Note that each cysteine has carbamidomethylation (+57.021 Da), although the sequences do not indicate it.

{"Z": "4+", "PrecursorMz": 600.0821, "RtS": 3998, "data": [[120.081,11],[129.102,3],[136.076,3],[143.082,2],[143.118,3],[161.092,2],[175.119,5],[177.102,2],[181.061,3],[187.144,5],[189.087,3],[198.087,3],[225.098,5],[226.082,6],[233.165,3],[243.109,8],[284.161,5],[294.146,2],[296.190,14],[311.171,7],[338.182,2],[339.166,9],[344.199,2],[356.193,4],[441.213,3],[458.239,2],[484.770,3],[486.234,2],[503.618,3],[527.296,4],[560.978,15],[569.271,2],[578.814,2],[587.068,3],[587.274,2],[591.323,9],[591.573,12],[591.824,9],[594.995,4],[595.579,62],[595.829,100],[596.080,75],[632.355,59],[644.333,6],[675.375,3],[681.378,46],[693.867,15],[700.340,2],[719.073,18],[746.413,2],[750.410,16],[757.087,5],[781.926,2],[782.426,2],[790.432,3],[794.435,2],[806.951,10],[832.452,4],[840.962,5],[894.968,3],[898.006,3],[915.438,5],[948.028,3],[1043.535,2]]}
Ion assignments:
m/z 120.081: imm. F
m/z 136.076: imm. Y
m/z 175.119: y1
m/z 225.098: b2-H2O
m/z 226.082: b2-NH3
m/z 243.109: b2
m/z 296.190: y4(2+)
m/z 338.182: b3-H2O
m/z 339.166: b3-NH3
m/z 356.193: b3
m/z 484.770: y7(2+)
m/z 486.234: b4-NH3
m/z 503.618: y12(3+)
m/z 527.296: y13(3+)
m/z 560.978: y14(3+)
m/z 595.579: p-H2O(4+)
m/z 595.829: p-NH3(4+)
m/z 596.080: p-NH3(4+) M+1
m/z 632.355: y16(3+)
m/z 681.378: y17(3+)
m/z 719.073: y18(3+)
m/z 746.413: y12-NH3(2+)
m/z 757.087: y19(3+)
m/z 781.926: y13-NH3(2+)
m/z 782.426: y13-NH3(2+) M+1
m/z 790.432: y13(2+)
m/z 832.452: y14-NH3(2+)
m/z 840.962: y14(2+)
m/z 894.968: b16-H2O(2+)
m/z 948.028: y16(2+)
First choice: QNLFTLTAGVRVEVYDIFRR [confident]
Modifications: none; Monoisotopic mass: 2396.2965 Da; Share of listed intensity explained: 76%; Cleavages seen: 10 of 19; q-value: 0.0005; Organism: Caenorhabditis elegans; Observed mass: 2396.299 Da; Order not shown by the fragments: T5-L6, G9-E13, V14-D16, I17-R19

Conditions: This sample is of Caenorhabditis elegans origin. Cleaved with trypsin. Recorded on Orbitrap Ascend.